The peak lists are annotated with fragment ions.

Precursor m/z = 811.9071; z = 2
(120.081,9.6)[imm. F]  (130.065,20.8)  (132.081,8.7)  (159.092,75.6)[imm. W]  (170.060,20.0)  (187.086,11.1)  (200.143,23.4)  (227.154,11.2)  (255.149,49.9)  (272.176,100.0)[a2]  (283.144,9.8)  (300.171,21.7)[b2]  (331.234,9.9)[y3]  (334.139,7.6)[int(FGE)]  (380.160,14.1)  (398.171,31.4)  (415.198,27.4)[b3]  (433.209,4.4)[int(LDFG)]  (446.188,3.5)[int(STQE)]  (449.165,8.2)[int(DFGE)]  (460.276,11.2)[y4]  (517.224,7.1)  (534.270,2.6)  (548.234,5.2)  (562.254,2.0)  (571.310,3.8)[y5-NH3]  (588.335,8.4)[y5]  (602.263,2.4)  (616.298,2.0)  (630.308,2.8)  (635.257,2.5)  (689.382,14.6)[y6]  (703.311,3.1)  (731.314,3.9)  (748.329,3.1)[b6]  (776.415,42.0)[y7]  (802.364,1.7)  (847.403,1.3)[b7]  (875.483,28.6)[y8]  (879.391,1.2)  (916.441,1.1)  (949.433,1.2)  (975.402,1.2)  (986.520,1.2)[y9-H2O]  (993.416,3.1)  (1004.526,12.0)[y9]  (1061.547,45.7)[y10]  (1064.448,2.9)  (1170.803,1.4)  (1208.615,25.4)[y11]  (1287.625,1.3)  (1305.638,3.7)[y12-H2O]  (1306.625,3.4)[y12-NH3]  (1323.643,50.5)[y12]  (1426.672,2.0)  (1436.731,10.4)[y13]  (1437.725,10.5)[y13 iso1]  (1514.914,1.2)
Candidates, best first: {"WLDFGEVSTQEALK": "confident, 99%"}
Chemical formula: C74H111N17O24
Matched intensity: 68%
Backbone bonds with an ion: 11 of 13
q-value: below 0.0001
Source protein: Abasic site processing protein HMCES (HMCES, Q96FZ2)
Species: Homo sapiens
Observed mass: 1621.800 Da

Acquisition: The sample is from Homo sapiens. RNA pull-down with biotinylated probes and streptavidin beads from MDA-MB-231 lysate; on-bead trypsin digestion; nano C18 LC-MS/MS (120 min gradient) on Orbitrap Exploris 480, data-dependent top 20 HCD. Digestion of the proteins employed trypsin. The mass spectrometer used was Orbitrap Exploris 480, with HCD as the fragmentation method.